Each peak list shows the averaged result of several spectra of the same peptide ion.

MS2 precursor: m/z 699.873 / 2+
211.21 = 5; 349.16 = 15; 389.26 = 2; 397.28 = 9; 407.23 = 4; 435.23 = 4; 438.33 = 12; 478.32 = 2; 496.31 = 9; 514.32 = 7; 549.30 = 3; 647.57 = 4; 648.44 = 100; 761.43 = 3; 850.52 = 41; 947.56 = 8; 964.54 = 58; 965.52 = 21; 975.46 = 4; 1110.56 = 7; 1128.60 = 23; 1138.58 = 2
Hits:
1) ASIYNAMPL[Label:13C(6)]EGVK (prob. 0.90)
Mods: a heavy SILAC label on L9
Monoisotopic mass: 1397.7320 Da
Share of listed intensity explained: 73%
Cleavages seen: 3 of 12
Protein match: Phosphoserine aminotransferase (serC, P23721)
Organism: Escherichia coli
Identified fragments:
| m/z | ion |
|---|---|
| 407.23 | a4 |
| 435.23 | b4 |
| 549.30 | b5 |
| 648.44 | y6 |
| 761.43 | y7-H2O |
| 850.52 | y8 |
| 947.56 | y9-NH3 |
| 964.54 | y9 |
| 965.52 | y9 M+1 |
| 1110.56 | y10-NH3 |

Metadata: Taxon: Escherichia coli. Spectra were acquired by HCD fragmentation. The fragment scans are low resolution (about ±0.5 m/z).